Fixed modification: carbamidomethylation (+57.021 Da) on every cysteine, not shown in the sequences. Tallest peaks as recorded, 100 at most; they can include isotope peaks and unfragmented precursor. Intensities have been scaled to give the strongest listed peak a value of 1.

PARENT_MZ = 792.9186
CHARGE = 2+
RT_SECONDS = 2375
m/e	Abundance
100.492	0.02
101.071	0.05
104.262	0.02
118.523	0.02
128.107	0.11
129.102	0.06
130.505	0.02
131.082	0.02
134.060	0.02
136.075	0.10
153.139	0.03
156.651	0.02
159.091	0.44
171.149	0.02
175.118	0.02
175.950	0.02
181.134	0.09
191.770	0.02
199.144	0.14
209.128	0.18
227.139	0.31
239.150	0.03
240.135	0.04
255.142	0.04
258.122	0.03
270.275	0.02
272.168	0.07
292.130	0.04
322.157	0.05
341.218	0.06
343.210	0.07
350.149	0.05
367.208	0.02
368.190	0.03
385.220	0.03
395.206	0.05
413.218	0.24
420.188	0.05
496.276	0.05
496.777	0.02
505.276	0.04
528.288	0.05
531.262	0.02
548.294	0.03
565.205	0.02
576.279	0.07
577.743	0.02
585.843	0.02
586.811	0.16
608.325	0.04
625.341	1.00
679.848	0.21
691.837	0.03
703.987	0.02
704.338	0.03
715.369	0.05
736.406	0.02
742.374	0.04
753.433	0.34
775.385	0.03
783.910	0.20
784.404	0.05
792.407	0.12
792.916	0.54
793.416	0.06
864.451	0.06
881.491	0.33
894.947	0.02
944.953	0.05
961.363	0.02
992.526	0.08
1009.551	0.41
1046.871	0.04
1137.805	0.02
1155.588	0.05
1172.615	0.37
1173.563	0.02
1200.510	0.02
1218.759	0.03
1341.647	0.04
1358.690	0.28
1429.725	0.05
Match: (ac)-LAWYQQKPGQAPR [99%]
Elemental formula: C73H109N21O19
Theoretical neutral mass: 1583.8209 Da
Share of listed intensity explained: 83%
Cleavages seen: 11 of 12
Measured neutral mass: 1583.823 Da
Stretches of unproven order: G9-Q10
Peak labels:
m/z 101.071: immonium Q
m/z 128.107: a1
m/z 136.075: immonium Y
m/z 159.091: immonium W
m/z 175.118: y1
m/z 199.144: a2
m/z 209.128: b2-H2O
m/z 227.139: b2
m/z 255.142: y2-NH3
m/z 258.122: int(AW)
m/z 272.168: y2
m/z 292.130: int(YQ)
m/z 322.157: int(WY-CO)
m/z 343.210: y3
m/z 350.149: int(WY)
m/z 385.220: a3
m/z 395.206: b3-H2O
m/z 413.218: b3
m/z 420.188: int(YQQ)
m/z 505.276: y9²⁺
m/z 528.288: y5
m/z 576.279: b4
m/z 586.811: y10²⁺
m/z 625.341: y6
m/z 679.848: y11²⁺
m/z 704.338: b5
m/z 715.369: y12²⁺
m/z 736.406: y7-NH3
m/z 753.433: y7
m/z 783.910: precursor-H2O²⁺
m/z 784.404: precursor-H2O²⁺ isotope
m/z 792.916: precursor²⁺
m/z 793.416: precursor²⁺ isotope
m/z 881.491: y8
m/z 992.526: y9-NH3
m/z 1009.551: y9
m/z 1155.588: y10-NH3
m/z 1172.615: y10
m/z 1358.690: y11
m/z 1429.725: y12

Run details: Organism of origin: Homo sapiens. How were the ions fragmented? By HCD.